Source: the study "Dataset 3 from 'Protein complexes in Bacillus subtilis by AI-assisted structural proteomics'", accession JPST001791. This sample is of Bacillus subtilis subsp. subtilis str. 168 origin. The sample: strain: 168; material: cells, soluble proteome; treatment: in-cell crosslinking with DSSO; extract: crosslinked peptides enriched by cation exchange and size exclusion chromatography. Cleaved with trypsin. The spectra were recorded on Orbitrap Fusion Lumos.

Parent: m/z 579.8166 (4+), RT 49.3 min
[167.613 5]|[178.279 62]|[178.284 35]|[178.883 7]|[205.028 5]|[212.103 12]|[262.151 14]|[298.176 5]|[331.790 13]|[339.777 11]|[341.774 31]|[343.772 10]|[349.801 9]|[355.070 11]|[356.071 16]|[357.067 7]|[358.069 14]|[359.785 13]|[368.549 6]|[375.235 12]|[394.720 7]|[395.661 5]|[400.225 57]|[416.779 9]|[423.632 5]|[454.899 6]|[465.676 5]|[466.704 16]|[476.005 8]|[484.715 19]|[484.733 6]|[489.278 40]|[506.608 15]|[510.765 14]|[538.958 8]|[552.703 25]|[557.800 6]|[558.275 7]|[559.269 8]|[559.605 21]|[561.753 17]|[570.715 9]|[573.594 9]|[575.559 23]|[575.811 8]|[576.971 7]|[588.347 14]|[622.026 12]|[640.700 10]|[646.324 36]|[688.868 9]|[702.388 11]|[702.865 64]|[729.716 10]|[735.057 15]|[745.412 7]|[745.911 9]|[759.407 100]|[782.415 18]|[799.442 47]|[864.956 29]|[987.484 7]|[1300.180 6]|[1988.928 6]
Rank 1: IGINLEGHGREDIIPNVNISR, 90%
Modified residues: none
Monoisotopic mass: 2315.2346 Da
Intensity explained: 49%
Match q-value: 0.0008
From protein: Surfactin synthase subunit 2 (srfAB, Q04747)
Location: 3385-3405
Species: Bacillus subtilis
Measured neutral mass: 2315.237 Da
Peak labels: 212.10 = internal-PN | 262.15 = y2 | 375.24 = y3 | 400.23 = y7^2 | 489.28 = y4 | 506.61 = b14^3 | 538.96 = b15^3 | 575.56 = precursor-17^4 | 575.81 = precursor-17^4 iso1 | 576.97 = b16^3 | 588.35 = y5 | 646.32 = b12^2 | 702.39 = y6 | 702.87 = b13^2 | 735.06 = y20^3 | 759.41 = b14^2 | 782.42 = y7-17 | 799.44 = y7 | 864.96 = b16^2